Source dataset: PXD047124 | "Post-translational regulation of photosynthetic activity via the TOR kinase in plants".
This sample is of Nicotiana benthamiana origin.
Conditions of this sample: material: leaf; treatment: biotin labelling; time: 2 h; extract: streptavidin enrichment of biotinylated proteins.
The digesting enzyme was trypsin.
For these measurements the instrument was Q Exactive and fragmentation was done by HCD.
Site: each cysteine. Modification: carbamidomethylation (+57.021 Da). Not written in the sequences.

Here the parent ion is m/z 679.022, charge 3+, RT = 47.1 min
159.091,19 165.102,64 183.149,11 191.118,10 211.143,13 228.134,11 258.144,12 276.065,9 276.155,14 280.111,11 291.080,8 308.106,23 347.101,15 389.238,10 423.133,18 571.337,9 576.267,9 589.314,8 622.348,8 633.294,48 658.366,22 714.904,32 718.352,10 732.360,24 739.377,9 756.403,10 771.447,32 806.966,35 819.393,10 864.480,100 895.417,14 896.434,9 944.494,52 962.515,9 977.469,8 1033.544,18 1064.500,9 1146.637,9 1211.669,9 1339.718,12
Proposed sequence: FCDALISIREEIAQIEK
Certainty: firm
Runners-up: none
Modified residues: only the fixed ones | Chemical formula: C89H147N23O29S | Theoretical neutral mass: 2034.0456 Da | Intensity explained: 52% | Bonds covered: 8 of 16 | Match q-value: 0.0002 | Neutral mass: 2034.044 Da | Order taken from the database: S7-Q14, E16-K17
Fragment ions:
* 276.16 = y2
* 389.24 = y3
* 658.37 = y11++
* 714.90 = y12++
* 771.45 = y13++
* 806.97 = y14++
* 864.48 = y15++
* 944.49 = y16++
* 308.11 = b2
* 423.13 = b3
* 258.14 = y2-H2O
* 1211.67 = y10-NH3
* 280.11 = a2
* 276.07 = internal CD
* 347.10 = internal CDA
Probably co-isolated: INTQWLLTSGTTEANAWK (3+, m/z 678.68): b2 228.13, y6 718.35, b6 756.40, y7 819.39, y9 977.47, y10 1064.50